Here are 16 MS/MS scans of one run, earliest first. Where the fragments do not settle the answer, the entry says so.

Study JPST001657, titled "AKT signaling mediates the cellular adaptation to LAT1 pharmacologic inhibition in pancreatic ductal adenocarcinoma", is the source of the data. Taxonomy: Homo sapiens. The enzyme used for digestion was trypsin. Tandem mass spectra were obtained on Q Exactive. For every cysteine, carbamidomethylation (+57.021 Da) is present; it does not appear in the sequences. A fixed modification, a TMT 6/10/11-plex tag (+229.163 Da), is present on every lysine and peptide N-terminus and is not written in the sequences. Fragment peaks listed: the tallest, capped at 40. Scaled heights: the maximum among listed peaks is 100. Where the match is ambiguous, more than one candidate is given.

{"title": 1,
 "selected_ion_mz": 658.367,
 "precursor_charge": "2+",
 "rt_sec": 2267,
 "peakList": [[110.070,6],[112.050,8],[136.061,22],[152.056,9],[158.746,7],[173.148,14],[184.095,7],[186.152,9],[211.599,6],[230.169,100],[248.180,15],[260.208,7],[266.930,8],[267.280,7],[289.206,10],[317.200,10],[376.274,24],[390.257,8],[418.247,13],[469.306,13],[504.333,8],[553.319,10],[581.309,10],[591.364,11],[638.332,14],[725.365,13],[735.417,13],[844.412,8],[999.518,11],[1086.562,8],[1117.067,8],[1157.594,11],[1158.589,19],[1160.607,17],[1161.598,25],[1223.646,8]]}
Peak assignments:
230.169: whole tag
289.206: a1
317.200: b1
376.274: y1
390.257: a2
418.247: b2
504.333: y2
553.319: a3
581.309: b3
591.364: y3
638.332: b4
725.365: b5
735.417: y5
999.518: y7
Match: STYGSSQK [0.99]
Elemental formula: C51[13C]8H96N12[15N]2O19
Bond coverage: 7 of 7
Species: Homo sapiens
Observed mass: 1314.719 Da

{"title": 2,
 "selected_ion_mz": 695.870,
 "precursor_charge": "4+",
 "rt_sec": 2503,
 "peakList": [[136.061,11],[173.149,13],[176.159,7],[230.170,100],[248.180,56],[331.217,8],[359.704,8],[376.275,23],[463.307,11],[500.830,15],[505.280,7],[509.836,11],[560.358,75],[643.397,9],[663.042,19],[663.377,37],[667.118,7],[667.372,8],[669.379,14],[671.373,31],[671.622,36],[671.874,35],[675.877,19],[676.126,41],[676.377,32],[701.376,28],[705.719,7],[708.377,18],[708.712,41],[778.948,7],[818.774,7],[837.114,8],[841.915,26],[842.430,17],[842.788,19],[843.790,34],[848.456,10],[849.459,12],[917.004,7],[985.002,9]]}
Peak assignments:
230.170: whole tag
331.217: b1
359.704: b5++
376.275: y1
463.307: y2
500.830: y5-H3PO4++
505.280: b3
560.358: y3
643.397: y4-H3PO4
701.376: b5-NH3
841.915: b14++
Match: TSSGRPPSQPNTQDKT(ph)PSK [0.95]
Elemental formula: C106[13C]12H198N30[15N]3O41P
Bond coverage: 7 of 18
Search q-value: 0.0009
Species: Homo sapiens
Observed mass: 2779.451 Da

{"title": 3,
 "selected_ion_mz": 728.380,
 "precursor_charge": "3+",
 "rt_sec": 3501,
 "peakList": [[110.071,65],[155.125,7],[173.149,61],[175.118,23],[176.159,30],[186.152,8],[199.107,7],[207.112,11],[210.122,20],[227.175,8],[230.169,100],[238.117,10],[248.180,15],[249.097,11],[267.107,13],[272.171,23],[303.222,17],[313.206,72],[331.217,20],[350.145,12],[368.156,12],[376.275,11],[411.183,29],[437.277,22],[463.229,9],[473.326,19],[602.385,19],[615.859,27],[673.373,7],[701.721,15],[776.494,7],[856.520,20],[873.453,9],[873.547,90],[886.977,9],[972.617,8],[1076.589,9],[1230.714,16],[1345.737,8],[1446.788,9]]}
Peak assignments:
175.118: y1
230.169: whole tag
272.171: y2
303.222: a1
331.217: b1
437.277: y5++
602.385: internal-PFK
615.859: y9++
673.373: y10++
776.494: y4
856.520: y5-NH3
873.547: y5
972.617: y6
1230.714: y9
1345.737: y10
Match: TPTQT(ph)N(deam)GSNVPFKPR [0.90]
Elemental formula: C87[13C]8H154N23[15N]2O31P
Bond coverage: 8 of 14
Species: Homo sapiens
Observed mass: 2182.118 Da

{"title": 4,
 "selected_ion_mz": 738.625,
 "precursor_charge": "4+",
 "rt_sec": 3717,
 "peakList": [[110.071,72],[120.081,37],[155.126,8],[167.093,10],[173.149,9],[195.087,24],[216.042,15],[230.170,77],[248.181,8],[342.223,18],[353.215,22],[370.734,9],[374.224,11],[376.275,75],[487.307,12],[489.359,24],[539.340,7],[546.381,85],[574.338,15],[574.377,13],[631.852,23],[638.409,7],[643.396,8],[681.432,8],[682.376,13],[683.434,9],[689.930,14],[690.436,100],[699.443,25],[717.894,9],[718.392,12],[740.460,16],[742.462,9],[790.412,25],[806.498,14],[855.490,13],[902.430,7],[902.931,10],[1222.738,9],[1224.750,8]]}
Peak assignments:
110.071: H immonium
120.081: F immonium
167.093: internal-GH-CO
195.087: internal-GH
216.042: Y(ph) immonium
230.170: whole tag
342.223: y4++
370.734: y5++
374.224: b2
376.275: y1
487.307: b3
489.359: y2
546.381: y3
574.338: b4
631.852: b8++
682.376: b9++
683.434: y4
717.894: b10++
718.392: b10++ M+1
740.460: y5
790.412: b6
855.490: y6
902.430: b13-H2O++
902.931: b13-NH3++
Match: GSLSTDKDTAY(ph)GSFQN(deam)GHGIK [0.90]
Elemental formula: C117[13C]12H203N29[15N]3O44P
Bond coverage: 13 of 20
Species: Homo sapiens
Observed mass: 2950.471 Da

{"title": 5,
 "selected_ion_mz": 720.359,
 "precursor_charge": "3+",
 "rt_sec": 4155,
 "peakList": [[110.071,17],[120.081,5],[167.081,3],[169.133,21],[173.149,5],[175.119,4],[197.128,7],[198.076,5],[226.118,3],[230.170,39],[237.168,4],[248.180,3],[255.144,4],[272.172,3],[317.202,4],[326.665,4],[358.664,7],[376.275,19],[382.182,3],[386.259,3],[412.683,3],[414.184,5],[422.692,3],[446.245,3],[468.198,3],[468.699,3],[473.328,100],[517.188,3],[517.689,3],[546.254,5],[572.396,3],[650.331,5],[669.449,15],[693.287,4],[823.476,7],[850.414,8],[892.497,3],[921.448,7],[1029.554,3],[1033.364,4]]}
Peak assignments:
169.133: internal-PV-CO
197.128: internal-PV
230.170: whole tag
237.168: y2++
317.202: b1
376.275: y1
473.328: y2
546.254: b3-H3PO4
572.396: y3
669.449: y4
693.287: b4-H3PO4
1033.364: b6
Match: SCS(ph)M(ox)NQLSSGIPVPK [0.98]
Elemental formula: C82[13C]8H154N21[15N]2O31PS2
Bond coverage: 6 of 14
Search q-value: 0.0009
Species: Homo sapiens
Observed mass: 2158.055 Da

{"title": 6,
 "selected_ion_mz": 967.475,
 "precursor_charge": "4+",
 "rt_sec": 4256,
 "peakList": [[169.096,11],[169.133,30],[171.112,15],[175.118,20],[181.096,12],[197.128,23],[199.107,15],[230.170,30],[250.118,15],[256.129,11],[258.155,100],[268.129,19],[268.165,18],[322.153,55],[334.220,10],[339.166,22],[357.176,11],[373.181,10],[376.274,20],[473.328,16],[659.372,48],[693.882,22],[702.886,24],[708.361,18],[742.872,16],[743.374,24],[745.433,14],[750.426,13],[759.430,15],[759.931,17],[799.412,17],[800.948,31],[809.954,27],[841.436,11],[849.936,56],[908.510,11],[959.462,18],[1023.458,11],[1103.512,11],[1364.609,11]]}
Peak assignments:
175.118: y1
230.170: whole tag
256.129: internal-SPA
258.155: y2-CH4SO
268.165: internal-PVA
322.153: y2
357.176: internal-APTS
373.181: y3-CH4SO
659.372: b9-H2O++
702.886: b10-H3PO4++
742.872: b10-H2O++
743.374: b10-NH3++
759.430: b11-H3PO4++
759.931: b11-H3PO4++ M+1
799.412: b11-H2O++
809.954: b12-H3PO4++
849.936: b12-H2O++
959.462: y9-CH4SO
1023.458: y9
1103.512: y11-CH4SO
1364.609: y14-CH4SO
Match: KLSTTGSSDS(ph)ITPVAPTSAVSSSGSPASVMTN(deam)M(ox)R [0.50]; alternatively other [0.50]
Observed mass: 3865.871 Da

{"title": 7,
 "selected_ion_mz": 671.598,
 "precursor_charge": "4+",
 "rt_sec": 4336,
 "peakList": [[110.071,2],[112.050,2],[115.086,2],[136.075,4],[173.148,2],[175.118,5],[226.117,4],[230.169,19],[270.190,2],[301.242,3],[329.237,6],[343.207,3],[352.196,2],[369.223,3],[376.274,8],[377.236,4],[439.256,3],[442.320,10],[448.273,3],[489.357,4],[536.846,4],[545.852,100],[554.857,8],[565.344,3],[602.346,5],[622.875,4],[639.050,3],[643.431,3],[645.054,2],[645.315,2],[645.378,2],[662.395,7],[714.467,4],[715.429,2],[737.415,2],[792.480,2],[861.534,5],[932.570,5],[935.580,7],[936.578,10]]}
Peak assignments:
175.118: y1
230.169: whole tag
301.242: a1
329.237: b1
352.196: y3-NH3
369.223: y3
439.256: b6-H3PO4++
565.344: y5
662.395: y6
Match: VERPPS(ph)PFSM(ox)APQASLPPVPPR selected as M+1 [0.75]; alternatively VERPPSPFSM(ox)APQAS(ph)LPPVPPR selected as M+1 [0.10]; alternatively other [0.15]
Species: Homo sapiens
Observed mass: 2682.363 Da (M+1 peak)

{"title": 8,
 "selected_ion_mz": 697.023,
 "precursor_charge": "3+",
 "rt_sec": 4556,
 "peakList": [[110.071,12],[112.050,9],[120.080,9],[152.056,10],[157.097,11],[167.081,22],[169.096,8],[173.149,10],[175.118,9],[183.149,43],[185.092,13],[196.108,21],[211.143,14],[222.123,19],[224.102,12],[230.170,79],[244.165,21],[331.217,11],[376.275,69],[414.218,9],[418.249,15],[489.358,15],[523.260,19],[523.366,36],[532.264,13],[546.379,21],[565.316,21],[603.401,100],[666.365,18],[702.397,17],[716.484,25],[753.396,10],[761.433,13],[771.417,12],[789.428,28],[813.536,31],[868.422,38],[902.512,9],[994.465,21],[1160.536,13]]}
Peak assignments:
120.080: F immonium
157.097: internal-PS-CO
167.081: internal-PS-H2O
183.149: internal-PL-CO
185.092: internal-PS
211.143: internal-PL
230.170: whole tag
331.217: b1
376.275: y1
418.249: b2
489.358: y2
546.379: y3
565.316: b3
603.401: y4
666.365: b4
716.484: y5
753.396: b5
813.536: y6
868.422: b6
994.465: b8-H3PO4
Match: TSFTSDGS(ph)PSPLGGIK [0.75]; alternatively TSFTSDGSPS(ph)PLGGIK [0.20]
Species: Homo sapiens
Observed mass: 2088.047 Da

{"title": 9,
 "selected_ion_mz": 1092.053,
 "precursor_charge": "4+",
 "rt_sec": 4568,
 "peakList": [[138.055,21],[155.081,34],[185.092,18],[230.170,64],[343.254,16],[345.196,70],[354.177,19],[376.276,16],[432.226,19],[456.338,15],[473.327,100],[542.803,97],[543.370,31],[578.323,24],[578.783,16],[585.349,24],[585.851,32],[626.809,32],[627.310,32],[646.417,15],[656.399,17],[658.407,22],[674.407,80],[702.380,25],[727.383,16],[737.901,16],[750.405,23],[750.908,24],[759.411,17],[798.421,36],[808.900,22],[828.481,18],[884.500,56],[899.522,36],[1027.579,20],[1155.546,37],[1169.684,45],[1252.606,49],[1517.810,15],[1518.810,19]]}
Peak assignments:
230.170: whole tag
345.196: b1
585.349: b7-H3PO4++
585.851: b7-H3PO4++ M+1
626.809: y11++
627.310: y11++ M+1
727.383: y6
798.421: y7
1155.546: y10
1169.684: b7-H3PO4
1252.606: y11
Match: N(deam)S(ph)PVTKTPPRDLPTIPGVTSPSSDEPPMEASQSHLR [0.60]; alternatively other [0.40]
Observed mass: 4364.183 Da

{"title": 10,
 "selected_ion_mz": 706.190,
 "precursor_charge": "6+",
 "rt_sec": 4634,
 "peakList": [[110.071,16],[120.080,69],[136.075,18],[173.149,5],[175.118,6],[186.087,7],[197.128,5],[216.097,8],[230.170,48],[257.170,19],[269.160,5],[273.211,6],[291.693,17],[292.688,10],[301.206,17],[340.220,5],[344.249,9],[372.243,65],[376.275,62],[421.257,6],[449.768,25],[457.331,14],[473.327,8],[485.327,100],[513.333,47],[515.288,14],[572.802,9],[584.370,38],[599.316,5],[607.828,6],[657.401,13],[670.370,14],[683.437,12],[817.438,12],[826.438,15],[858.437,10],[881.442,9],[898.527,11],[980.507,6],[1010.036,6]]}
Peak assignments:
110.071: H immonium
120.080: F immonium
136.075: Y immonium
186.087: internal-AN
197.128: internal-PV
216.097: internal-GGT
230.170: whole tag
257.170: y2++
273.211: a1
292.688: y3++
301.206: b1
344.249: a2
372.243: b2
376.275: y1
421.257: y6++
449.768: y7++
457.331: a3
485.327: b3
513.333: y2
515.288: y8++
584.370: y3
599.316: y10-NH3++
607.828: y10++
683.437: y4
898.527: y7
Match: AAIPPPVYEEQDRPRS(ph)PTGPSNSFLANMGGTVAHK selected as M+2 [0.35]; alternatively AAIPPPVY(ph)EEQDRPRSPTGPSNSFLAN(deam)MGGTVAHK selected as M+1 [0.10]; alternatively AAIPPPVY(ph)EEQDRPRSPTGPSNSFLANMGGTVAHK selected as M+2 [0.10]; alternatively AAIPPPVYEEQDRPRSPTGPSNS(ph)FLANMGGTVAHK selected as M+2 [0.10]; alternatively other [0.35]
Observed mass: 4231.096 Da (M+2 peak)

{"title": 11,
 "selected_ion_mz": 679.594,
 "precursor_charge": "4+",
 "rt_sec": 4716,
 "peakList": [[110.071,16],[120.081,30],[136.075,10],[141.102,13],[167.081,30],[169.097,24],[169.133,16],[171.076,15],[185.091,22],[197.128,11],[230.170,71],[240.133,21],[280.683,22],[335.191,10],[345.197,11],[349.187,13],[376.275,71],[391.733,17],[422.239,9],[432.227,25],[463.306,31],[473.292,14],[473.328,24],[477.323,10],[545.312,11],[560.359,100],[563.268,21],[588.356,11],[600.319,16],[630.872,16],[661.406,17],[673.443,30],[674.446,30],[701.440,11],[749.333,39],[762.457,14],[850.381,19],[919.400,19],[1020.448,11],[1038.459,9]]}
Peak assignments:
141.102: internal-PA-CO
167.081: internal-SP-H2O
169.097: internal-PA
185.091: internal-SP
230.170: whole tag
240.133: internal-PAA
280.683: y3++
345.197: b1
376.275: y1
432.227: b2
463.306: y2
560.359: y3
563.268: b3
661.406: y4
749.333: b5
762.457: y5
919.400: b7-H3PO4
1020.448: b8-H3PO4
Match: DSMN(deam)AT(ph)STPAALSPSVLTTPSK [0.90]
Elemental formula: C107[13C]8H194N25[15N]2O43PS
Bond coverage: 9 of 21
Species: Homo sapiens
Observed mass: 2714.347 Da

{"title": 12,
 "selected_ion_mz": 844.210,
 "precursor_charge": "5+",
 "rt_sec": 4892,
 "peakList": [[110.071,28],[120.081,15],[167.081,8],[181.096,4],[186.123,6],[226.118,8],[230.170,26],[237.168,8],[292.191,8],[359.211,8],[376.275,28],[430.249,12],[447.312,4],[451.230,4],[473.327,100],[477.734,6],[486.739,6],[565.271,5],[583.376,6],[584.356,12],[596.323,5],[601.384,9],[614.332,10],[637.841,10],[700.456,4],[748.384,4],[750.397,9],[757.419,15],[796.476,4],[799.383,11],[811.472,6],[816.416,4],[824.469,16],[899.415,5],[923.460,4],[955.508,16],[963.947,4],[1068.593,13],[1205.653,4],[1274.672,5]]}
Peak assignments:
110.071: H immonium
120.081: F immonium
226.118: internal-PQ
230.170: whole tag
237.168: y2++
359.211: b1
376.275: y1
430.249: b2
451.230: internal-PPQQ
473.327: y2
565.271: internal-PPQQN
583.376: y3-H2O
584.356: y3-NH3
596.323: b4-H2O
601.384: y3
614.332: b4
637.841: b10-H3PO4++
700.456: y4
750.397: b12-H3PO4++
796.476: a6
799.383: b12++
824.469: b6
899.415: b14-H2O++
923.460: b15-H3PO4++
955.508: b7
1068.593: b8
1205.653: b9
1274.672: b10-H3PO4
Match: EAPSPLMIHS(ph)PQMSQFQSLTHQS(ph)PPQQNVQPK selected as M+1 [0.55]; alternatively EAPSPLMIHS(ph)PQMS(ph)QFQSLTHQSPPQQNVQPK selected as M+1 [0.10]; alternatively EAPSPLMIHS(ph)PQMSQFQS(ph)LTHQSPPQQNVQPK selected as M+1 [0.10]; alternatively EAPSPLMIHS(ph)PQMSQFQSLT(ph)HQSPPQQNVQPK selected as M+1 [0.05]; alternatively other [0.20]
Species: Homo sapiens
Observed mass: 4216.014 Da (M+1 peak)

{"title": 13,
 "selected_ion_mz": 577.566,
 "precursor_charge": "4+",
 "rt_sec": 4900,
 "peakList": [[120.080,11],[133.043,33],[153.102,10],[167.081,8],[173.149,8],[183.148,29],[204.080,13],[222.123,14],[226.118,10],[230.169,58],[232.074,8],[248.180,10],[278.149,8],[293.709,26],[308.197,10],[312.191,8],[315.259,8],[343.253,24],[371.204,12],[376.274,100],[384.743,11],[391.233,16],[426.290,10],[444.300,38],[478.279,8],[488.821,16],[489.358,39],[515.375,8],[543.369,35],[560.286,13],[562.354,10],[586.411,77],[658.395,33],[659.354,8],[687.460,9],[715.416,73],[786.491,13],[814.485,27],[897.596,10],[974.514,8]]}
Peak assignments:
133.043: C(cam) immonium
204.080: internal-CA-CO
230.169: whole tag
232.074: internal-CA
293.709: y3++
308.197: internal-PPL
312.191: internal-PLT
315.259: a1
343.253: b1
376.274: y1
426.290: b2-H2O
444.300: b2
488.821: y7-H2O++
489.358: y2
515.375: a3
543.369: b3
586.411: y3
658.395: b4
687.460: y4
715.416: b5
786.491: a6
814.485: b6
897.596: y6
974.514: b7
Match: LTVN(deam)GVCAS(ph)TPPLTPIK [0.90]
Elemental formula: C94[13C]8H174N21[15N]2O32PS
Bond coverage: 12 of 16
Species: Homo sapiens
Observed mass: 2306.235 Da

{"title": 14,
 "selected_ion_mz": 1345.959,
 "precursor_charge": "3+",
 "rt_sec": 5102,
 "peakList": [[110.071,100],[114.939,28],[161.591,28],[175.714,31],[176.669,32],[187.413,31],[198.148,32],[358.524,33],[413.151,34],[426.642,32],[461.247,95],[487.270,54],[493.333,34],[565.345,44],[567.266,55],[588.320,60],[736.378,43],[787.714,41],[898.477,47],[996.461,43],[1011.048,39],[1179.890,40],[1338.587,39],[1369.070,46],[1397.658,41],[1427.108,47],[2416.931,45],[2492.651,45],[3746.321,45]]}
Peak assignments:
110.071: H immonium
461.247: y5
487.270: b3-H2O
567.266: b8++
588.320: b4-H3PO4
898.477: b7-H3PO4
996.461: b7
1397.658: y14
Match: STST(ph)PNVHM(ox)VSTTAPMDSNLIQLTGQSFSTDAAGSR selected as M+1 [0.15]; alternatively STS(ph)TPNVHM(ox)VSTTAPMDSNLIQLTGQSFSTDAAGSR selected as M+1 [0.15]; alternatively S(ph)TSTPNVHM(ox)VSTTAPMDSNLIQLTGQSFSTDAAGSR selected as M+1 [0.10]; alternatively S(ph)TSTPNVHMVSTTAPM(ox)DSNLIQLTGQSFSTDAAGSR selected as M+1 [0.10]; alternatively other [0.50]
Observed mass: 4034.855 Da (M+1 peak)

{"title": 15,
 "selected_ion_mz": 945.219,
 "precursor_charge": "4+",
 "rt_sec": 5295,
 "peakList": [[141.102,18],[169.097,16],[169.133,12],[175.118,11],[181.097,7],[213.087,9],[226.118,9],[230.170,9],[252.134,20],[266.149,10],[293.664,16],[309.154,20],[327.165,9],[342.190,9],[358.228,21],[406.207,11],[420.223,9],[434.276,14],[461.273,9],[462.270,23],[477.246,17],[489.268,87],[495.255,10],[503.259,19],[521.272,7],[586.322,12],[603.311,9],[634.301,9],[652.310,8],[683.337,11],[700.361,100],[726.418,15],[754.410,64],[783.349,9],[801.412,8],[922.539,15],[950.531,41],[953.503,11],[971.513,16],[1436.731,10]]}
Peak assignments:
141.102: internal-PA-CO
169.097: internal-PA
175.118: y1
213.087: internal-PD
226.118: internal-PAG
230.170: whole tag
252.134: internal-PPG
266.149: internal-PPA
327.165: internal-PAGT
358.228: b2
420.223: internal-PAPPG
461.273: a3
462.270: internal-PPAPV
489.268: b3
495.255: internal-PAGTPA
521.272: internal-PPGPAT
586.322: b4
603.311: y5
683.337: y6-NH3
700.361: y6
726.418: a6
754.410: b6
801.412: y7
922.539: a8
950.531: b8
953.503: y9-H2O
971.513: y9
1436.731: y14-H3PO4
Match: GAMPPAPVPAGTPAPPGPATM(ox)MPDGT(ph)LGLTPPTTER selected as M+1 [0.45]; alternatively GAMPPAPVPAGT(ph)PAPPGPATM(ox)MPDGTLGLTPPTTER selected as M+1 [0.35]; alternatively other [0.20]
Observed mass: 3776.847 Da (M+1 peak)

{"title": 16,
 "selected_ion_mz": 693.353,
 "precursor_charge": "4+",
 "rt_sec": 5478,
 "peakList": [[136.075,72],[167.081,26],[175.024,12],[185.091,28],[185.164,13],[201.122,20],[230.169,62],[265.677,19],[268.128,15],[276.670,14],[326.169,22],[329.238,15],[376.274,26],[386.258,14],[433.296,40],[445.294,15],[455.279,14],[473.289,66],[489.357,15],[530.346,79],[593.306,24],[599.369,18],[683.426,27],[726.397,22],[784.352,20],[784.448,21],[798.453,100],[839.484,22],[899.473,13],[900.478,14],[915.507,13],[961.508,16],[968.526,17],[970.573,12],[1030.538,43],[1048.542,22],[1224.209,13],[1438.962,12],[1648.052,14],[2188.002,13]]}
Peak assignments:
136.075: Y immonium
167.081: internal-SP-H2O
185.091: internal-SP
201.122: internal-SL
230.169: whole tag
265.677: y3++
326.169: internal-PLD
329.238: b1
376.274: y1
386.258: b2
433.296: y2
445.294: a3
455.279: b3-H2O
473.289: b3
530.346: y3
599.369: y4-H3PO4
683.426: b5
784.448: y6-H3PO4
798.453: b6
961.508: b7
1030.538: b8-H2O
1048.542: b8
Match: VGSPLDYSLVDLPSTNGQS(ph)PGK selected as M+1 [0.95]
Elemental formula: C113[13C]8H196N27[15N]2O42P
Bond coverage: 10 of 21
Species: Homo sapiens
Observed mass: 2769.383 Da (M+1 peak)